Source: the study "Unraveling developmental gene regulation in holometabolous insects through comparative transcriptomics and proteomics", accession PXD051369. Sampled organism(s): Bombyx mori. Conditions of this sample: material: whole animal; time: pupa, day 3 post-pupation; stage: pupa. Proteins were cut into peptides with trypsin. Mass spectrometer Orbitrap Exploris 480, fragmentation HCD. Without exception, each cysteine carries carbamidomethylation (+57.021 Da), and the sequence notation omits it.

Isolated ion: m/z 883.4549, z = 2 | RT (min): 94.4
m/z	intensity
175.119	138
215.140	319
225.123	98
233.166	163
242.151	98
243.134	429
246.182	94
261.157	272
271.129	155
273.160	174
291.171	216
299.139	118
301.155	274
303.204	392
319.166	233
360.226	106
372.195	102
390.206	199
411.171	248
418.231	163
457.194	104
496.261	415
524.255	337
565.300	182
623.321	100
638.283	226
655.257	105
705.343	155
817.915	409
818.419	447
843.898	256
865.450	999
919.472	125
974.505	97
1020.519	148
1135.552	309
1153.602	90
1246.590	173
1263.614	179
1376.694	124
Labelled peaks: a2 = 215.14; b2-18 = 225.12; b2 = 243.13; b3-18 = 372.20; b3 = 390.21; y6 = 705.34; y7 = 818.42; y8 = 919.47; y9 = 1020.52; y10 = 1135.55; y11-17 = 1246.59; y11 = 1263.61; y12 = 1376.69
Call: ELFLQDTTLNESDLK - fairly confident
Modified residues: none | Formula: C77H124N18O29 | Theoretical neutral mass: 1764.8782 Da | Intensity explained: 31% | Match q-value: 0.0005 | Organism: Bombyx mori | Measured neutral mass: 1764.895 Da